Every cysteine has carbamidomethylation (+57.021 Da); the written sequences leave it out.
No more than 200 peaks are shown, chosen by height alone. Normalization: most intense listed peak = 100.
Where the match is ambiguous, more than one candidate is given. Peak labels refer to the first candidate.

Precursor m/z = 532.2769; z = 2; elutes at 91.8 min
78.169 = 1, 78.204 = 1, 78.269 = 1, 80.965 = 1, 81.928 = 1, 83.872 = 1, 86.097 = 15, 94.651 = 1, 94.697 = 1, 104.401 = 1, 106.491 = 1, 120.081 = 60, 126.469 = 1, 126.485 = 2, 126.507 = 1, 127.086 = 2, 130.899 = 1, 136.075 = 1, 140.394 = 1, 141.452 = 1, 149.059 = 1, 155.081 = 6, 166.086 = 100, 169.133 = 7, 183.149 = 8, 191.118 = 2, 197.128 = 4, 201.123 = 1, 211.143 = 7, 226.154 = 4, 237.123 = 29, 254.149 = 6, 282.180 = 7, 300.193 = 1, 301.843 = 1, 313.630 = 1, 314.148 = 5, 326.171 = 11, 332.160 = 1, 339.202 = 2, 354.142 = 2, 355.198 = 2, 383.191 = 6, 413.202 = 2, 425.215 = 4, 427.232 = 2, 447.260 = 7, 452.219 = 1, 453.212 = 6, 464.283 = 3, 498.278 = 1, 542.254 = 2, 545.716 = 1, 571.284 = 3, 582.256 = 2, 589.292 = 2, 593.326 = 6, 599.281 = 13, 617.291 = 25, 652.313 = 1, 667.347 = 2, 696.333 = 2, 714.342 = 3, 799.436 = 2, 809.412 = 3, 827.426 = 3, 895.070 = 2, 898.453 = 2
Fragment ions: 166.086 (y1 +F) | 237.123 (y2 +A) | 447.260 (y4 +PL) | 155.081 (b2 +GP) | 254.149 (b3 +V) | 383.191 (b4 +E) | 617.291 (b6 +SF) | 714.342 (b7 +P) | 827.426 (b8 +L) | 599.281 (b6-H2O) | 696.333 (b7-H2O) | 809.412 (b8-H2O) | 127.086 (a2) | 226.154 (a3) | 355.198 (a4) | 589.292 (a6) | 799.436 (a8) | 169.133 (internal PV-CO) | 183.149 (internal PL-CO) | 197.128 (internal PV) | 211.143 (internal PL) | 282.180 (internal PLA) | 314.148 (internal SFP-H2O) | 326.171 (internal PVE) | 332.160 (internal SFP) | 413.202 (internal PVES) | 86.097 (Imm-L/I) | 120.081 (Imm-F)
Matches:
* GPVESFPLAF (high, 99%)
Molecular formula: C52H74N10O14 | Calculated monoisotopic mass: 1062.5386 Da | Precursor error: +0.6 ppm | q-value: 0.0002 | Protein: 7alpha-cephem-methoxylase P8 chain (SMACR_02342, A0A8S8ZXA4)

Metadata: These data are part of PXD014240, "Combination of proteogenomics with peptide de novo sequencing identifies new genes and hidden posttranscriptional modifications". Organism(s): Sordaria macrospora. Sample conditions: strain: R19027 (wild type); genotype: wild type; genome: PRJNA391581; material: mycelium; time: 7 days; medium: BMM liquid medium; method: trypsin digestion, pH 8. The protease used was trypsin.